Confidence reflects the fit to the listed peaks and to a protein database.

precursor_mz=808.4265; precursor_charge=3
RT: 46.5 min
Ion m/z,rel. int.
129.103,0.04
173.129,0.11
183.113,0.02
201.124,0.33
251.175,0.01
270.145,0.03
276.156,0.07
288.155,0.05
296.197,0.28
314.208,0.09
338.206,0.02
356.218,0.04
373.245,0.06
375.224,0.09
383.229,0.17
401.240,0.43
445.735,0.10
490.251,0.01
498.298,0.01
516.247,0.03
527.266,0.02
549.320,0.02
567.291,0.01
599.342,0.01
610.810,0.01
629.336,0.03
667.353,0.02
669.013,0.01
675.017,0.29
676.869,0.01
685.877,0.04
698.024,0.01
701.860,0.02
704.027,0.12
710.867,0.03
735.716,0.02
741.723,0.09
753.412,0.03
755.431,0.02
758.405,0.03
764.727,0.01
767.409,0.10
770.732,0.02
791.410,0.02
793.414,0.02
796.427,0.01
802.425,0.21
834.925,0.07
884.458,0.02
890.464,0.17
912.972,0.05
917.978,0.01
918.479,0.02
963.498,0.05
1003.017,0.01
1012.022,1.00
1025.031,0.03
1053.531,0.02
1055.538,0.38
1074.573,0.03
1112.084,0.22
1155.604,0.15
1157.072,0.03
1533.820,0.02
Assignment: ISLSPTGVSRVC[Carbamidomethyl]LYPGFVDVKE (prob. 99%)
Modifications: carbamidomethylation on C12
Share of listed intensity explained: 89%
Bond coverage: 18 of 21
Stretches of unproven order: R10-V11, G16-F17, K21-E22
Annotated peaks: [(276.156, "y2"), (375.224, "y3"), (490.251, "y4"), (793.414, "y7"), (890.464, "y8"), (445.735, "y8^2"), (1053.531, "y9"), (527.266, "y9^2"), (791.410, "y13^2"), (834.925, "y14^2"), (884.458, "y15^2"), (912.972, "y16^2"), (963.498, "y17^2"), (1012.022, "y18^2"), (1055.538, "y19^2"), (704.027, "y19^3"), (1112.084, "y20^2"), (741.723, "y20^3"), (1155.604, "y21^2"), (770.732, "y21^3"), (201.124, "b2"), (314.208, "b3"), (401.240, "b4"), (498.298, "b5"), (599.342, "b6"), (755.431, "b8"), (549.320, "b11^2"), (629.336, "b12^2"), (685.877, "b13^2"), (1533.820, "b14"), (767.409, "b14^2"), (917.978, "b17^2"), (1025.031, "b19^2"), (1074.573, "b20^2"), (1003.017, "y18-H2O^2"), (183.113, "b2-H2O"), (296.197, "b3-H2O"), (383.229, "b4-H2O"), (676.869, "b13-H2O^2"), (758.405, "b14-H2O^2"), (173.129, "a2"), (373.245, "a4"), (802.425, "p-H2O^3"), (270.145, "internal SLS-H2O"), (288.155, "internal SLS"), (516.247, "internal PGFVD"), (918.479, "b17^2 M+1")]

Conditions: Conditions of this sample: run type: standard. The spectra were recorded with HCD fragmentation. Sample: chemically synthesised peptides.